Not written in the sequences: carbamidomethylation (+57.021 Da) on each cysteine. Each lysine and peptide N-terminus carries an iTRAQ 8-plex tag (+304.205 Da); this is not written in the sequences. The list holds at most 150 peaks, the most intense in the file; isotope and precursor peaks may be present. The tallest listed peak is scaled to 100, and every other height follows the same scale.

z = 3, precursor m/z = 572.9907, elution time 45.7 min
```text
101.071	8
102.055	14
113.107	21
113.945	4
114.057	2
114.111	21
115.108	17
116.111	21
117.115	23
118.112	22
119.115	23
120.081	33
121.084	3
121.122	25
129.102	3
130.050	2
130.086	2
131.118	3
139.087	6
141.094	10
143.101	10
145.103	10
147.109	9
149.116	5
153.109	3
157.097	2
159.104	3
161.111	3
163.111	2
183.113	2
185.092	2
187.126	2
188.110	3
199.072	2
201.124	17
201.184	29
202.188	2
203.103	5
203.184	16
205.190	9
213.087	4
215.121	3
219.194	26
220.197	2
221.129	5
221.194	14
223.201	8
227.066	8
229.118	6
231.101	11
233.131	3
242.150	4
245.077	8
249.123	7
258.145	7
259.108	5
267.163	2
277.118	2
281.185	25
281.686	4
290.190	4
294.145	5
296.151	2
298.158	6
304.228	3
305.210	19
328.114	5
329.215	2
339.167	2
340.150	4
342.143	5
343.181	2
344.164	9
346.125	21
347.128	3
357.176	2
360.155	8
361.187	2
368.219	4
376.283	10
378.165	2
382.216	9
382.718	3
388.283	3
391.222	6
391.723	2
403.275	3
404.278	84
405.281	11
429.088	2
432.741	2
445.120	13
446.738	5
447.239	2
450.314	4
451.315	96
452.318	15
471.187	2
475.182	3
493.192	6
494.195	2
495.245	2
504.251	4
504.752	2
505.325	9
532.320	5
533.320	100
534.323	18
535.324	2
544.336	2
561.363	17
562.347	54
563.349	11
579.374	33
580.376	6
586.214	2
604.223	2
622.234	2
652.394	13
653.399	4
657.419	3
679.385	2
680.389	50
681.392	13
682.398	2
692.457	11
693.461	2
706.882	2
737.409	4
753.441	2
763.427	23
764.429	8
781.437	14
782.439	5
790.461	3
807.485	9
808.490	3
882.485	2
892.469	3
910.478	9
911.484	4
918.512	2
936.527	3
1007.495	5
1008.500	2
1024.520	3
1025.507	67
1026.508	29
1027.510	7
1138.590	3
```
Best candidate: VEFTEDLQK
Reliability: near certain
Mods: only the fixed ones | Chemical formula: C63[13C]14H125N17[15N]2O24 | Theoretical neutral mass: 1715.9555 Da | Intensity explained: 73% | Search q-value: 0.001 | Protein match: URI1, prefoldin-like chaperone (Uri1, A0ABK0M3M5) | Position in protein: 196-204 | Observed mass: 1715.950 Da
Identified fragments: immonium Q at 101.071 | immonium E at 102.055 | reporter at 113.107 | reporter at 114.111 | reporter at 115.108 | reporter at 116.111 | reporter at 117.115 | reporter at 118.112 | reporter at 119.115 | reporter at 121.122 | int DL-CO at 201.124 | int TE-CO at 203.103 | int TE-H2O at 213.087 | int FT-CO at 221.129 | int ED-H2O at 227.066 | int DL at 229.118 | int TE at 231.101 | int LQ at 242.150 | int ED at 245.077 | int FT at 249.123 | int EF-H2O at 259.108 | int EF at 277.118 | y2 2+ at 290.190 | intact tag at 305.210 | int TED-H2O at 328.114 | int TED at 346.125 | int TED isotope at 347.128 | int DLQ at 357.176 | int EFT-H2O at 360.155 | a1 at 376.283 | int EFT at 378.165 | b1 at 404.278 | b1 isotope at 405.281 | y1 at 451.315 | y1 isotope at 452.318 | int FTED at 493.192 | int FTED isotope at 494.195 | a2 at 505.325 | b2 at 533.320 | b2 isotope at 534.323 | b2 2nd isotope at 535.324 | y2-H2O at 561.363 | y2-NH3 at 562.347 | y2-NH3 isotope at 563.349 | y2 at 579.374 | y2 isotope at 580.376 | a3 at 652.394 | a3 isotope at 653.399 | b3 at 680.389 | b3 isotope at 681.392 | b3 2nd isotope at 682.398 | y3 at 692.457 | y3 isotope at 693.461 | a4 at 753.441 | b4-H2O at 763.427 | b4-H2O isotope at 764.429 | b4 at 781.437 | b4 isotope at 782.439 | y4-NH3 at 790.461 | y4 at 807.485 | y4 isotope at 808.490 | a5 at 882.485 | b5-H2O at 892.469 | b5 at 910.478 | b5 isotope at 911.484 | y5-H2O at 918.512 | y5 at 936.527 | b6-H2O at 1007.495 | b6-H2O isotope at 1008.500 | b6 at 1025.507 | b6 isotope at 1026.508 | b6 2nd isotope at 1027.510 | b7 at 1138.590

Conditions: The origin of the sample is Rattus rattus. Digestion enzyme: trypsin. Measured on LTQ Orbitrap Velos (HCD).